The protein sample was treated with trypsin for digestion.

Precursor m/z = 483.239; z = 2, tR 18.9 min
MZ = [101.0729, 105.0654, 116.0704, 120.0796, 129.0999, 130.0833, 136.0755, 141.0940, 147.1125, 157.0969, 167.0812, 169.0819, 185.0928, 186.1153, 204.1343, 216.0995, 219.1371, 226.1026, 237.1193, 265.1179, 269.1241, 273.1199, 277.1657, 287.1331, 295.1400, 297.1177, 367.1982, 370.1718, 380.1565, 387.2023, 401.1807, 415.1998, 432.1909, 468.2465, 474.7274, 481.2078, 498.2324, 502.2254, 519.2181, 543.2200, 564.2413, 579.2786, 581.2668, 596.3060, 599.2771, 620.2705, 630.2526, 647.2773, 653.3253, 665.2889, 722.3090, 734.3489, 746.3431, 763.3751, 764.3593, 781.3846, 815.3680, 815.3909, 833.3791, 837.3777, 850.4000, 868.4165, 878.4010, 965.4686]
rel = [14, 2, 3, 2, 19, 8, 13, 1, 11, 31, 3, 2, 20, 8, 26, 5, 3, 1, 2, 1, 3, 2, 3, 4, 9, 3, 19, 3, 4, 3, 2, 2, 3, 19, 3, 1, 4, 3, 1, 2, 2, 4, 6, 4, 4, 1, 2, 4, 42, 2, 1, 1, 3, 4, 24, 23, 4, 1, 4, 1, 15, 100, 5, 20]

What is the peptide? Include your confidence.
#1 PSQGQTYGK	99%

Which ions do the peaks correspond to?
{"136.0755": "imm(Y)", "147.1125": "y_1", "157.0969": "a_2", "167.0812": "b_2-H2O", "185.0928": "b_2", "204.1343": "y_2", "216.0995": "internal SQ", "265.1179": "internal TY", "269.1241": "internal GQT-H2O", "273.1199": "internal SQG", "287.1331": "internal GQT", "295.1400": "b_3-H2O", "367.1982": "y_3", "370.1718": "b_4", "401.1807": "internal SQGQ", "468.2465": "y_4", "474.7274": "precursor-NH3²⁺", "481.2078": "b_5-NH3", "498.2324": "b_5", "579.2786": "y_5-NH3", "581.2668": "b_6-H2O", "596.3060": "y_5", "599.2771": "b_6", "653.3253": "y_6", "763.3751": "y_7-H2O", "764.3593": "y_7-NH3", "781.3846": "y_7", "850.4000": "y_8-H2O", "868.4165": "y_8", "965.4686": "precursor"}

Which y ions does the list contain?
y1, y2, y3, y4, y5, y6, y7 and y8.

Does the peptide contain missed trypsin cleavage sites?
No site was missed.